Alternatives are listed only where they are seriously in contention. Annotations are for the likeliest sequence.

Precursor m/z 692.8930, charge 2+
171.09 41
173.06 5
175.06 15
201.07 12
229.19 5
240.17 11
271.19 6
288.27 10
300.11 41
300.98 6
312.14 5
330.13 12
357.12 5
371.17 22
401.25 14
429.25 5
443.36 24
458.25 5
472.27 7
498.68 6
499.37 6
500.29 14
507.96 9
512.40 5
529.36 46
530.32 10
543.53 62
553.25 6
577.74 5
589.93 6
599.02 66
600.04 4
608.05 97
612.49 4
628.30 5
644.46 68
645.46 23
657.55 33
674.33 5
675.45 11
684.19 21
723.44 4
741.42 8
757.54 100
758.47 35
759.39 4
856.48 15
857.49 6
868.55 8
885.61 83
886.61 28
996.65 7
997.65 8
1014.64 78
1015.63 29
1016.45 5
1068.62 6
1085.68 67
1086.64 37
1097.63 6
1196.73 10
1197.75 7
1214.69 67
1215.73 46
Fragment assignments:
757.54,y6
608.05,y10 2+
885.61,y7
1014.64,y8
644.46,y5
1214.69,y10
1085.68,y9
543.53,y9 2+
1215.73,y10 isotope
529.36,y4
171.09,b2
300.11,b3
1086.64,y9 isotope
758.47,y6 isotope
657.55,y11 2+
1015.63,y8 isotope
886.61,y7 isotope
443.36,y7 2+
645.46,y5 isotope
371.17,b4
684.19,p-H2O 2+
856.48,b8
175.06,y1
500.29,b5
401.25,y3
1196.73,y10-H2O
288.27,y2
530.32,y4 isotope
507.96,y8 2+
741.42,b7
997.65,y8-NH3
868.55,y7-NH3
472.27,a5
996.65,y8-H2O
857.49,b8 isotope
1097.63,b10
271.19,y2-NH3
1068.62,y9-NH3
512.40,y4-NH3
628.30,b6
723.44,b7-H2O
Rank 1: AVEAEKIDQILR
Posterior probability: 99%
Close rivals: n/a
PTMs: none; Molecular formula: C60H105N17O20; Calculated mass: 1383.7722 Da; Precursor error: -0.5 ppm; Share of listed intensity explained: 86%; Backbone bonds with an ion: 11 of 11; Residues whose order the peaks leave open: none

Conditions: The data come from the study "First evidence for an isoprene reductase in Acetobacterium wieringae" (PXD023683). Conditions of this sample: organism: enrichment culture (Acetobacterium wieringae and Comamonas sp.); material: cells; medium: H2/bicarbonate minimal medium; treatment: isoprene; time: 10 days. Enzyme used for proteolysis: trypsin. For these measurements the instrument was Orbitrap Fusion Lumos and fragmentation was done by HCD. MS2 resolution: low (0.5 m/z tolerance).